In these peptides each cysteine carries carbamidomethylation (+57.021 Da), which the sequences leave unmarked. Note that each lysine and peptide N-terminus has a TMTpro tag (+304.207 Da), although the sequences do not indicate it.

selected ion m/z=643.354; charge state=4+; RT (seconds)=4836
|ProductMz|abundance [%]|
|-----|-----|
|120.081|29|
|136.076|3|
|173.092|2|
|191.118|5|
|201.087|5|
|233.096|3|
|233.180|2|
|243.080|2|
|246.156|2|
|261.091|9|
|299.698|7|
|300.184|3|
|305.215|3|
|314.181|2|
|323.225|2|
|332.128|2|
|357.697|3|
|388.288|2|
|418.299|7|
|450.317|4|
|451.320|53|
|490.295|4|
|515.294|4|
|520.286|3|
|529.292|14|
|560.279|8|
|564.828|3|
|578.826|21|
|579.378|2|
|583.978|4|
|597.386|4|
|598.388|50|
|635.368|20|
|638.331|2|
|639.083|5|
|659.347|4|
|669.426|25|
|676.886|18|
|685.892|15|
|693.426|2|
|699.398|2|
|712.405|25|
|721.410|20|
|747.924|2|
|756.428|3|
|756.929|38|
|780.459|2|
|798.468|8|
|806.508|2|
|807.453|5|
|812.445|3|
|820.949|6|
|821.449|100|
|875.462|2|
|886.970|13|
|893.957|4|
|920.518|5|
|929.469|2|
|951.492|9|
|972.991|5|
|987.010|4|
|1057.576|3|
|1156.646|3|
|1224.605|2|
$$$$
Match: LPNFGSHVLTAAEMEAFK (almost certain)
Mods: only the fixed ones
Bonds covered: 13 of 17
From protein: GTPase-activating protein and VPS9 domain-containing protein 1 (Gapvd1, Q6PAR5)
Protein's organism: Mus musculus
Observed mass: 2569.387 Da
Ion assignments: 120.081 (Imm-F), 173.092 (TA internal), 201.087 (AE internal), 233.096 (EM-CO internal), 243.080 (EM-H2O internal), 261.091 (EM internal), 299.698 (y2 2+), 305.215 (intact tag), 332.128 (AEM internal), 418.299 (b1), 451.320 (y1), 520.286 (b7-H2O 2+), 529.292 (b7 2+), 578.826 (b8 2+), 598.388 (y2), 635.368 (b9 2+), 669.426 (y3), 676.886 (b10-H2O 2+), 685.892 (b10 2+), 712.405 (b11-H2O 2+), 721.410 (b11 2+), 747.924 (b12-H2O 2+), 756.929 (b12 2+), 780.459 (y4-H2O), 798.468 (y4), 812.445 (b13-H2O 2+), 821.449 (b13 2+), 886.970 (b14 2+), 920.518 (b6), 951.492 (b15 2+), 987.010 (b16 2+), 1057.576 (b7), 1156.646 (b8)

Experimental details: The sample comes from Mus musculus. Sample details: extract: streptavidin-enriched biotinylated proteins; fraction: fraction 9. Proteolysis was carried out with trypsin. Ion dissociation was performed by HCD.